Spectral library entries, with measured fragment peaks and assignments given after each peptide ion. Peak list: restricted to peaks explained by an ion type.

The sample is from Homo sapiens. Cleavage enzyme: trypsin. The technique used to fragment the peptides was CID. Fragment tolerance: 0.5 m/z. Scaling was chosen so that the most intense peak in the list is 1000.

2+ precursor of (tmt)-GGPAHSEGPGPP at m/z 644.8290
• (1077.5) 194 (b10 isotope)
• (1076.5) 528 (b10)
• (923.4) 269 (b8 isotope)
• (922.4) 583 (b8)
• (866.4) 102 (b7 isotope)
• (865.4) 365 (b7)
• (736.3) 90 (b6)
• (636.0) 761 (prec-H2O++)
• (621.3) 194 (a5)
• (587.5) 877 (b11++)
• (538.9) 1000 (b10++)
• (529.9) 472 (b10-H2O++)
• (512.4) 151 (b4)
• (424.3) 207 (y5)
• (367.2) 237 (y4)
• (213.2) 200 (y2)
Confidence: secure